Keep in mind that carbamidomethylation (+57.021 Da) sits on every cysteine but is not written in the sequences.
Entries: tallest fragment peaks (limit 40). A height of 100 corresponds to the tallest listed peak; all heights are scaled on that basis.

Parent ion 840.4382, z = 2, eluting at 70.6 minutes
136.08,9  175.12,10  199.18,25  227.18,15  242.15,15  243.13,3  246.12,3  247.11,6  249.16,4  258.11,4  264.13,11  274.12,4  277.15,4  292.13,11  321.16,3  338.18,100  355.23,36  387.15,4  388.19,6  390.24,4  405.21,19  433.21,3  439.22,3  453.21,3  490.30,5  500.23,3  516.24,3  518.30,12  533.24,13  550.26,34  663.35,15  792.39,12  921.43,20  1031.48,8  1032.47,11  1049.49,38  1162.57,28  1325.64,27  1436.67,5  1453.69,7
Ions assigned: 175.12 -> y1 +R | 338.18 -> y2 +Y | 453.21 -> y3 +N(deam) | 550.26 -> y4 +P | 663.35 -> y5 +I | 792.39 -> y6 +E | 921.43 -> y7 +E | 1049.49 -> y8 +Q | 1162.57 -> y9 +I | 1325.64 -> y10 +Y | 1453.69 -> y11 +Q | 227.18 -> b2 +LL | 355.23 -> b3 +Q | 518.30 -> b4 +Y | 321.16 -> y2-NH3 | 533.24 -> y4-NH3 | 388.19 -> y6-NH3 2+ | 1031.48 -> y8-H2O | 1032.47 -> y8-NH3 | 516.24 -> y8-H2O 2+ | 1436.67 -> y11-NH3 | 199.18 -> a2 | 490.30 -> a4 | 242.15 -> int LQ | 243.13 -> int EI | 249.16 -> int YI-CO | 258.11 -> int QE | 264.13 -> int QY-CO | 277.15 -> int YI | 292.13 -> int QY | 387.15 -> int QEE | 405.21 -> int LQY | 500.23 -> int IQEE | 136.08 -> imm. Y
Match: LLQYIQEEIPN(deam)YR (high)
Modified residues: deamidation on N11
Precursor mass error: +3.1 ppm
Matched intensity: 96%
Backbone bonds with an ion: 11 of 12
Species: Homo sapiens

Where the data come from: Sampled organism(s): Homo sapiens. Experimental condition: clinical group: histologically normal; time: adult; material: frontal cortex; extract: basic reversed-phase peptide fractionation; method: basic reversed-phase fractionation, LTQ Orbitrap Elite; fraction: 17. Ions fragmented via HCD.